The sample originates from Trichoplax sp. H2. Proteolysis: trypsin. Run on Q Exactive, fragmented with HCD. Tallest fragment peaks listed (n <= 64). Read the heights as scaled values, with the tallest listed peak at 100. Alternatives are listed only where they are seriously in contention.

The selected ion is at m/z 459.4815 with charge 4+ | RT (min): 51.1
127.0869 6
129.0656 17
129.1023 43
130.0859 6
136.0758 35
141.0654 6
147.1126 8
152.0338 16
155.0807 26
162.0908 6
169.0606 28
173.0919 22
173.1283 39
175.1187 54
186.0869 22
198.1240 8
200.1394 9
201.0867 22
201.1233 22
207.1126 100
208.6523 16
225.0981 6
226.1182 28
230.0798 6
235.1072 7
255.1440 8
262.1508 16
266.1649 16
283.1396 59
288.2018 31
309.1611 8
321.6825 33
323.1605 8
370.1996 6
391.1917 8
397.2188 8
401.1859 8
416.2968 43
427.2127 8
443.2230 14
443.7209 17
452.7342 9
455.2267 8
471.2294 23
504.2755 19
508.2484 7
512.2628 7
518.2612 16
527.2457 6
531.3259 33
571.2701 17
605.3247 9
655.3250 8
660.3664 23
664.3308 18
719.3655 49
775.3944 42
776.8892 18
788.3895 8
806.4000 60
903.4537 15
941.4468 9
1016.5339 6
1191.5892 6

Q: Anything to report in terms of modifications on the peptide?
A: None to report.

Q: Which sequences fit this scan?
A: PGQPQHSSLQDEDKIR
Confidence: 99%

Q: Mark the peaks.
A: 283.1396 (b3); 175.1187 (y1); 719.3655 (y12-18^2); 416.2968 (y3); 775.3944 (y6); 531.3259 (y4); 321.6825 (y5-18^2); 288.2018 (y2); 226.1182 (internal QP); 155.0807 (b2); 660.3664 (y5); 186.0869 (internal GQ); 664.3308 (y11^2); 776.8892 (y13^2); 443.7209 (y7-17^2); 266.1649 (y4^2); 518.2612 (y13^3); 208.6523 (y3^2); 903.4537 (y7); 443.2230 (y11^3); 200.1394 (y3-17^2); 655.3250 (y11-18^2); 255.1440 (a3); 198.1240 (internal QP-28); 455.2267 (prec-17^4); 401.1859 (b8-18^2); 323.1605 (b6^2); 508.2484 (b5); 225.0981 (internal HS); 127.0869 (a2); 1016.5339 (y8)
Probably co-isolated: ISNTLESR/2 at m/z 460.25, with 201.1233 (b2); 262.1508 (y2); 391.1917 (y3); 504.2755 (y4); 605.3247 (y5); 806.4000 (y7)